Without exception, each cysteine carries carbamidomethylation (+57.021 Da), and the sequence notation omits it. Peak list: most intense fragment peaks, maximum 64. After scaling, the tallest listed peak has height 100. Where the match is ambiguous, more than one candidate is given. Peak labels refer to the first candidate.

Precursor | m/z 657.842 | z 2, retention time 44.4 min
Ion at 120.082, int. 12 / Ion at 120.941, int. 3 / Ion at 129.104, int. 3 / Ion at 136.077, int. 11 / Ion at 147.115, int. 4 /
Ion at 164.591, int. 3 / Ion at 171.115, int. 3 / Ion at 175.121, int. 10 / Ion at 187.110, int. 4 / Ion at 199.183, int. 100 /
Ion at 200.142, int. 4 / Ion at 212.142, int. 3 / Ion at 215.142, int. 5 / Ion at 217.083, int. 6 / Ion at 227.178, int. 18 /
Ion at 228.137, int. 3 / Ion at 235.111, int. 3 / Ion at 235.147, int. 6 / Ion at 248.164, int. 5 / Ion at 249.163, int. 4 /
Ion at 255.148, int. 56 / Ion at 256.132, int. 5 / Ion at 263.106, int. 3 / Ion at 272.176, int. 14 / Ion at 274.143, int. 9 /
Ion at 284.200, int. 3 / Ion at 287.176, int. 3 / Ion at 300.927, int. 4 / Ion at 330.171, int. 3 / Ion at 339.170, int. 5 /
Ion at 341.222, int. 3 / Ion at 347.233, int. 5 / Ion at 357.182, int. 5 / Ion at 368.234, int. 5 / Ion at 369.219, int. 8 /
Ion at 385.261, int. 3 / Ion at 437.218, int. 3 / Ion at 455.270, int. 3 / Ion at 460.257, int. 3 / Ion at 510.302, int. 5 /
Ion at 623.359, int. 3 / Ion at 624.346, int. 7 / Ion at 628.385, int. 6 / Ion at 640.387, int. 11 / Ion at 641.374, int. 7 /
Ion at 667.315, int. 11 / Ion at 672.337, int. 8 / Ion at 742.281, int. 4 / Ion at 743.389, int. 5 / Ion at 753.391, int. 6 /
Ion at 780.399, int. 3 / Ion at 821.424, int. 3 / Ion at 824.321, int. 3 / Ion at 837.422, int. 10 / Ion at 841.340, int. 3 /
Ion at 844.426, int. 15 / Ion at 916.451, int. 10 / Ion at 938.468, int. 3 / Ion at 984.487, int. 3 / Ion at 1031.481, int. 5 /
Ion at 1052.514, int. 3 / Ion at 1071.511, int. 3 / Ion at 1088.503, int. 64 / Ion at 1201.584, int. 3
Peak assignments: 147.115 y1, 248.164 y2, 347.233 y3, 510.302 y4, 624.346 y5, 753.391 y6, 916.451 y7, 1031.481 y8, 1088.503 y9, 1201.584 y10, 227.178 b2, 284.200 b3, 129.104 y1-18, 199.183 a2, 171.115 IG internal, 136.077 imm(Y)
Putative peptide: LIGDYENYVTK (confident, 99%)
Mods: none
Elemental formula: C60H91N13O20
Monoisotopic mass: 1313.6503 Da
Share of listed intensity explained: 46%
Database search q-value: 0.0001
From protein: DUF1033 family protein (RAK27_06550, A0AAW9JRS5)
Protein positions: 47-57
Neutral mass: 1313.669 Da
Order not fixed by the main ion series: none
Likely co-fragmented peptide: ELNITAPDVADR (2+), giving 175.121 y1, 357.182 b3, 460.257 y4, 672.337 y6, 844.426 y8

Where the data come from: The sample: material: bacterial cells; medium: meat simulation medium; time: exponential growth phase. Proteolysis was carried out with trypsin. Instrument: Q Exactive HF-X, HCD.